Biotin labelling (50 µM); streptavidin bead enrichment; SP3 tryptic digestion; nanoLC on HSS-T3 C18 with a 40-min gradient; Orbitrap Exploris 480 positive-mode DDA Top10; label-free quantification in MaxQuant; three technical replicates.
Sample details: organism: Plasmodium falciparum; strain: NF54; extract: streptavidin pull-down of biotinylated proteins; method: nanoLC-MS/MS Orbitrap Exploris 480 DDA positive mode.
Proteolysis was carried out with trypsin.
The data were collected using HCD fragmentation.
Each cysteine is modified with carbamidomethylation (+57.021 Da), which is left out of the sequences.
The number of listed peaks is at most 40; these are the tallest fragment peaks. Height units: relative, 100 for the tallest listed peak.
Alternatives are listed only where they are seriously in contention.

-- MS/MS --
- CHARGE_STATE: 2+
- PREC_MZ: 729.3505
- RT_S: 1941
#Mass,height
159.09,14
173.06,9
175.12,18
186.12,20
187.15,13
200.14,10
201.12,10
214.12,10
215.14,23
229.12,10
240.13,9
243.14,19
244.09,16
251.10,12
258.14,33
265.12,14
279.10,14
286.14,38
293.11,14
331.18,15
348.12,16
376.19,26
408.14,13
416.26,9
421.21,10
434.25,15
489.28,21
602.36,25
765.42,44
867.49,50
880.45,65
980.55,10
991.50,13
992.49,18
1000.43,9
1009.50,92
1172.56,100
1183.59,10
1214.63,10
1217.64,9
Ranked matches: {"N[Deamidated]GIYEDYLLNSR": "secure"}
PTMs: deamidation on N1; Formula: C64H96N16O23; Theoretical neutral mass: 1456.6834 Da; Precursor mass error: +2.1 ppm; Matched intensity: 62%; Bond coverage: 9 of 11; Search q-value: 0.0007; Measured neutral mass: 1456.686 Da; Order not shown by the fragments: N1-G2, N10-S11
Fragment ions:
mz,ion
173.06,b2
175.12,y1
251.10,internal DY-CO
258.14,a3
265.12,internal YE-CO
279.10,internal DY
286.14,b3
293.11,internal YE
376.19,y3
408.14,internal YED
489.28,y4
602.36,y5
765.42,y6
880.45,y7
991.50,y8-H2O
1009.50,y8
1172.56,y9